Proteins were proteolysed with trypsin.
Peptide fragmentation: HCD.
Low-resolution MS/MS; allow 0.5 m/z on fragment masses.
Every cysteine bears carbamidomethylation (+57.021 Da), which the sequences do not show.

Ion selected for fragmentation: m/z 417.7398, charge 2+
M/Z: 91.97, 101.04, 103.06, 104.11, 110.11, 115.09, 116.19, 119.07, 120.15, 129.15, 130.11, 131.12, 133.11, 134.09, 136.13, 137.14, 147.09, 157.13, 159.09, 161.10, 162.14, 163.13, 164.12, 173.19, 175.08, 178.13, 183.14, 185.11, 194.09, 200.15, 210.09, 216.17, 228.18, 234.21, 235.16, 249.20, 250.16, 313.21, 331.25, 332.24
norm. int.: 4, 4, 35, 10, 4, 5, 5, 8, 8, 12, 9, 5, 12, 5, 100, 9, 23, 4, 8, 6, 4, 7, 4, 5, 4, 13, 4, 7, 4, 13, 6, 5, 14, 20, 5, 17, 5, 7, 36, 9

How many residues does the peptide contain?
It has 7 residues.

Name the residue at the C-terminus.
Lysine, i.e. K.

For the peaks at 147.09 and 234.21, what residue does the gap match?
The spacing of 87.12 matches serine (S), whose residue mass is 87.03.

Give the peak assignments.
147.09: y(1) +K
234.21: y(2) +S
331.25: y(3) +P
129.15: y(1)-H2O
249.20: a(2)

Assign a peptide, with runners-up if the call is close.
#1 YLNIPSK - 0.90